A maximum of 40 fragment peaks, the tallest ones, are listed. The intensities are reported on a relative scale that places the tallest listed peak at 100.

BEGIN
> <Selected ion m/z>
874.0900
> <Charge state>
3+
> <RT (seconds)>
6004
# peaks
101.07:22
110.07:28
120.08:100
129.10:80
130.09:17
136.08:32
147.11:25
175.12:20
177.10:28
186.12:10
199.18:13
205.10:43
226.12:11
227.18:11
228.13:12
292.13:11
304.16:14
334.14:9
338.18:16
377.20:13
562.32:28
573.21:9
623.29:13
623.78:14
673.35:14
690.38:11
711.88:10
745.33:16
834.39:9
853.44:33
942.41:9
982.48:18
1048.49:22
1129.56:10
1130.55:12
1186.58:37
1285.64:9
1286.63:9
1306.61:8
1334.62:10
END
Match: FGVQMDRVDQSAVGFEYQGKTEK selected as M+1 (0.90)
Mods: none
Elemental formula: C114H175N31O38S
Calculated monoisotopic mass: 2618.2435 Da
Protein match: Src substrate cortactin (CTTN, Q14247)
Organism: Homo sapiens
Precursor neutral mass: 2619.248 Da (M+1 peak)
Order taken from the database: F1-G2, Q4-R7, V8-D9, Q10-A12, G19-K20, T21-E22
Ion assignments: y1+ 147.11; y3+ 377.20; y5+ 562.32; y6+ 690.38; y7+ 853.44; y8+ 982.48; y9+ 1129.56; y10+ 1186.58; y11+ 1285.64; b2+ 205.10; b3+ 304.16; b7+ 834.39; b9+ 1048.49; b12+ 1334.62; y1-H2O+ 129.10; y1-NH3+ 130.09; y6-NH3+ 673.35; b11-H2O++ 623.29; b11-NH3++ 623.78; a2+ 177.10; GK internal 186.12; VQ internal 228.13; YQ internal 292.13; GFE internal 334.14; imm. Q 101.07; imm. F 120.08; imm. Y 136.08; y9+ iso1 1130.55

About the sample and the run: The sample derives from Homo sapiens. The sample: material: primary fibroblasts; treatment: interleukin 1-beta; extract: cytoplasmic fraction; method: Q Exactive, data-dependent, label-free. Digestion protease: trypsin. The experiment used HCD for fragmentation.